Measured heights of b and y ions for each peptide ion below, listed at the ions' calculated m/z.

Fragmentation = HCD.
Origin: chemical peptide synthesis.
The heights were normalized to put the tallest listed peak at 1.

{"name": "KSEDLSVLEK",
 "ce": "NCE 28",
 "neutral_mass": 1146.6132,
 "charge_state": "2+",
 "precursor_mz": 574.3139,
 "mass_to_charge": [1019.526, 147.113, 1001.515, 932.494, 276.155, 759.388, 803.451, 872.472, 389.239, 573.288, 688.424, 216.134, 345.177],
 "height": [1.00, 0.49, 0.39, 0.31, 0.28, 0.22, 0.20, 0.20, 0.16, 0.16, 0.15, 0.12, 0.06],
 "ann": ["y9", "y1", "b9", "y8", "y2", "b7", "y7", "b8", "y3", "b5", "y6", "b2", "b3"]}

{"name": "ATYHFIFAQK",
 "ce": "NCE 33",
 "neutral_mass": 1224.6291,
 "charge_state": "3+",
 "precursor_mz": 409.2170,
 "mass_to_charge": [445.748, 753.429, 493.277, 346.208, 147.113, 606.361, 275.171, 173.092, 890.488, 473.214, 620.283, 476.240, 527.279, 733.367, 880.435],
 "height": [1.00, 1.00, 0.98, 0.82, 0.75, 0.48, 0.43, 0.30, 0.27, 0.23, 0.21, 0.18, 0.12, 0.11, 0.09],
 "ann": ["y7^2", "y6", "y4", "y3", "y1", "y5", "y2", "b2", "y7", "b4", "b5", "b8^2", "y8^2", "b6", "b7"]}

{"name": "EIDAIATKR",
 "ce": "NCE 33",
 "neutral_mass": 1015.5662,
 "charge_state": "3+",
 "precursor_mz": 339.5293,
 "mass_to_charge": [475.299, 175.119, 404.262, 588.383, 303.214, 294.695, 238.153, 774.447, 387.727, 659.420, 330.214],
 "height": [1.00, 0.64, 0.31, 0.25, 0.09, 0.09, 0.05, 0.05, 0.04, 0.03, 0.03],
 "ann": ["y4", "y1", "y3", "y5", "y2", "y5^2", "y4^2", "y7", "y7^2", "y6", "y6^2"]}

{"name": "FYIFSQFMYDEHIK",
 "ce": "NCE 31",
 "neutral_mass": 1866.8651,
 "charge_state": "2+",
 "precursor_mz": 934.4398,
 "mass_to_charge": [311.139, 1297.588, 1082.498, 1444.657, 935.429, 424.223, 804.389, 526.298, 641.325, 397.256, 1210.556, 1557.741, 147.113, 779.374],
 "height": [1.00, 0.43, 0.37, 0.36, 0.27, 0.21, 0.18, 0.17, 0.14, 0.12, 0.10, 0.05, 0.03, 0.03],
 "ann": ["b2", "y10", "y8", "y11", "y7", "b3", "y6", "y4", "y5", "y3", "y9", "y12", "y1", "y12^2"]}

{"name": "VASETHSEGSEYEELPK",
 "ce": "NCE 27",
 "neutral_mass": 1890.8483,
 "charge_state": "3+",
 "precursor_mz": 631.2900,
 "mass_to_charge": [861.379, 896.897, 171.113, 244.166, 625.294, 753.341, 778.398, 702.818, 1267.569, 1051.494, 817.863, 615.335, 357.250, 486.292, 1180.537, 907.441, 389.703, 1114.465, 994.473, 147.113, 258.145, 985.422, 898.390, 841.369, 1404.628, 557.736, 768.310, 712.326, 639.268, 1505.675, 1535.613, 873.379, 387.187],
 "height": [1.00, 0.59, 0.26, 0.20, 0.10, 0.10, 0.08, 0.07, 0.06, 0.06, 0.05, 0.04, 0.04, 0.03, 0.03, 0.02, 0.02, 0.02, 0.02, 0.01, 0.01, 0.01, 0.01, 0.01, 0.01, 0.01, 0.01, 0.01, 0.01, 0.01, 0.01, 0.01, 0.01],
 "ann": ["y15^2", "y16^2", "b2", "y2", "b6", "y13^2", "y6", "y12^2", "y11", "y9", "y14^2", "y5", "y3", "y4", "y10", "y7", "y6^2", "b11", "y8", "y1", "b3", "b10", "b9", "b8", "y12", "b11^2", "b14^2", "b7", "b12^2", "y13", "b14", "b16^2", "b4"]}